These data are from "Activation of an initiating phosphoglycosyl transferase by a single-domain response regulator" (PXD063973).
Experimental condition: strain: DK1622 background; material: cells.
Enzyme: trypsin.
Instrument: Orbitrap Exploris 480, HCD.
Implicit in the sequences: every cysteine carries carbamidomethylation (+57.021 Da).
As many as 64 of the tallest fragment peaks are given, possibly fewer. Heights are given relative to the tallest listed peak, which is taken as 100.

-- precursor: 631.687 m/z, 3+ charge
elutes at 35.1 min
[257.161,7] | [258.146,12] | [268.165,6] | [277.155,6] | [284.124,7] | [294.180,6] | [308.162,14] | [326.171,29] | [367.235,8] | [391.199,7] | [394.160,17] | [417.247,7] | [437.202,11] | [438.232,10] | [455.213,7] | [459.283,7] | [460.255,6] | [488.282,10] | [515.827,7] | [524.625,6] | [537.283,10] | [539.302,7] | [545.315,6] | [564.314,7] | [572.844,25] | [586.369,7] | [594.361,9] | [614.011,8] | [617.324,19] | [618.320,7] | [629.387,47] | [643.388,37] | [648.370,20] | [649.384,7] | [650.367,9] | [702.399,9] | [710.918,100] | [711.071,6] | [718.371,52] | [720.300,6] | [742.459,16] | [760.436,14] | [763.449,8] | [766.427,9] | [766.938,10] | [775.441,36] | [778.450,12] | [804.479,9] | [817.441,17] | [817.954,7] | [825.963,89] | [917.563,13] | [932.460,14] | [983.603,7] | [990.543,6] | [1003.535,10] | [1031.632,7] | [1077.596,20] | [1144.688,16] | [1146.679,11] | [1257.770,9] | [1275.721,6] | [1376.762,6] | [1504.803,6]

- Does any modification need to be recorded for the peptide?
  No reportable modification.

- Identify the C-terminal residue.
  It is lysine (K).

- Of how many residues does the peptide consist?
  15 residues in total.

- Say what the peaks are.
  y2-H2O 257.161
y2-NH3 258.146
internal YL 277.155
b3-H2O 326.171
internal YLN 391.199
internal TEY 394.160
y3 438.232
b4-H2O 455.213
y7++ 459.283
y8++ 515.827
y9++ 572.844
y10++ 629.387
y5 648.370
y11-NH3++ 702.399
y11++ 710.918
y12-H2O++ 766.427
y12-NH3++ 766.938
y12++ 775.441
y6 804.479
y13-NH3++ 817.441
y13++ 825.963
y7 917.563
y9 1144.688
y10 1257.770

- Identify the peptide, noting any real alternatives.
  EITEYLNLLRPIYQK, 0.99
Looks chimeric with: LLAHELTLADVTEALER (3+), giving y3 417.247, y4 488.282, b5 564.314, y5 617.324, y6 718.371, b7 778.450, b10 1077.596